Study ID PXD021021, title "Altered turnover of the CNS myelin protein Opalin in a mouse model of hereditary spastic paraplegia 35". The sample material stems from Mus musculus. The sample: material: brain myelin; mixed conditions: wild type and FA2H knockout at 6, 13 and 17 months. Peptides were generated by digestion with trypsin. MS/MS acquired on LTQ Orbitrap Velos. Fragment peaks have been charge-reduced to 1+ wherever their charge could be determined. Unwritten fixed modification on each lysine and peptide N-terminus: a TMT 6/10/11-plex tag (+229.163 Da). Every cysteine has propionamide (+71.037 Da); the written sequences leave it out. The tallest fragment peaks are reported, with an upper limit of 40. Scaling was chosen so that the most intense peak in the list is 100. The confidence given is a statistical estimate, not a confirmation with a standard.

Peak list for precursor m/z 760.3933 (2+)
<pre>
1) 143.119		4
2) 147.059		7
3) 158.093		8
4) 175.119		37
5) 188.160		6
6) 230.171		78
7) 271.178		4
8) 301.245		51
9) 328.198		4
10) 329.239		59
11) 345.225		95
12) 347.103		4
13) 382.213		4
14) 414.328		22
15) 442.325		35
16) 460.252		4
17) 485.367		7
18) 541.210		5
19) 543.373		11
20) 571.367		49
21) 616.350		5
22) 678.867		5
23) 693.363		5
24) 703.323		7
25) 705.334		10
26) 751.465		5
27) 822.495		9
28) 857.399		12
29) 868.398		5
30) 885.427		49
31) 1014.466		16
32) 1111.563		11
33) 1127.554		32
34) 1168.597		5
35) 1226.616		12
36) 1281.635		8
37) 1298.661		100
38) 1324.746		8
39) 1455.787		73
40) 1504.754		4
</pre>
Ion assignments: 175.119 = y1+, 345.225 = y3+, 460.252 = y4+, 705.334 = y6+, 329.239 = b1+, 442.325 = b2+, 571.367 = b3+, 158.093 = y1-NH3+, 271.178 = y2-NH3+, 328.198 = y3-NH3+, 885.427 = y8-CH4SO+, 1014.466 = y9-CH4SO+, 1127.554 = y10-CH4SO+, 822.495 = b6-CH4SO+, 1111.563 = b8-CH4SO+, 1168.597 = b9-CH4SO+, 301.245 = a1+, 414.328 = a2+, 543.373 = a3+, 347.103 = internal CDG, 230.171 = intact tag
Suggested sequence: VIEPM(ox)ACDGLR
Estimated confidence: secure, 99%
Next best: none found
Formula: C61[13C]4H111N16[15N]O20S2 | Precursor error: -1.1 ppm | Explained intensity: 68% | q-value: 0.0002 | Source protein: Plasma membrane calcium-transporting ATPase 2 (Atp2b2, Q9R0K7) | Neutral mass: 1518.772 Da | Order taken from the database: P4-M5, A6-C7, G9-L10